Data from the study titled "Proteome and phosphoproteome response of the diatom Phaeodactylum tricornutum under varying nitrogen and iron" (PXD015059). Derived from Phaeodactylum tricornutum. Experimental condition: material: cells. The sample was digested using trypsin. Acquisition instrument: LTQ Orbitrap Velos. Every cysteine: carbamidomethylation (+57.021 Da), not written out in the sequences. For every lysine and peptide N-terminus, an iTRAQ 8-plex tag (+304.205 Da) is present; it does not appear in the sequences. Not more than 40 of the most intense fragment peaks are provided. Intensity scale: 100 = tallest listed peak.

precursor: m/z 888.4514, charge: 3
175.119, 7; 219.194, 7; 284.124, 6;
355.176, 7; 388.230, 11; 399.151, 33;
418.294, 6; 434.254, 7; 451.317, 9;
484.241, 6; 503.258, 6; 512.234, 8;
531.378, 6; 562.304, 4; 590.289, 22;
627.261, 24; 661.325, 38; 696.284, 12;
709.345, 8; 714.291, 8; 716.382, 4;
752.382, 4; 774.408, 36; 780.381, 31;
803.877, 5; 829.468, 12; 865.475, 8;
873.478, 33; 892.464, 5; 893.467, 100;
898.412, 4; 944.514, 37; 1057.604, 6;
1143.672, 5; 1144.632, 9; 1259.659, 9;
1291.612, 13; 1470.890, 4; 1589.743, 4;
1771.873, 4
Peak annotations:
mz,ion
175.119,y1
388.230,y3
503.258,y4
590.289,y5
661.325,y6
774.408,y7
873.478,y8
944.514,y9
1057.604,y10
1144.632,y11
1259.659,y12
434.254,b1
709.345,b4
780.381,b5
893.467,b6
1291.612,b10
716.382,b5-64
829.468,b6-64
865.475,a6
284.124,internal PGE
399.151,internal PGED
512.234,internal PGEDI
627.261,internal PGEDID
Top candidate: EAGM[Oxidation]ALPGEDIDSLAVLASDNVR (very high, 99%)
Mods: oxidation on M4; Molecular formula: C105[13C]7H187N30[15N]O41S; Error: -3.9 ppm; Intensity explained: 82%; Bond coverage: 16 of 22; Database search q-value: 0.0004; From protein: Uncharacterized protein (PHATRDRAFT_50451, B7GE59); Organism: Phaeodactylum tricornutum; Precursor neutral mass: 2662.332 Da